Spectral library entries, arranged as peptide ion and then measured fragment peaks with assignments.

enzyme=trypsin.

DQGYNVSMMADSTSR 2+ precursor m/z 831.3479
133.06	3	?
175.13	2	?
221.11	4	?
226.10	3	?
244.09	15	b2
301.12	22	b3
332.12	2	?
352.18	2	?
363.19	3	?
385.24	3	?
389.18	2	?
401.13	4	?
406.14	2	?
409.18	2	?
417.21	2	?
450.22	17	y4
537.28	2	?
565.25	10	y5
636.31	21	?
677.30	3	b6
728.28	2	?
753.76	2	?
767.33	23	y7
817.58	2	?
898.39	19	?
985.41	100	y9
1052.48	2	?
1084.48	34	y10
1117.60	6	?
1138.53	2	?
1198.52	43	y11
1217.66	3	?
1260.21	2	?
1265.81	2	?
1303.66	2	?
1326.73	2	?
1366.21	2	?
1372.68	2	?
1406.63	2	?
1430.73	2	?
Probability: 0.99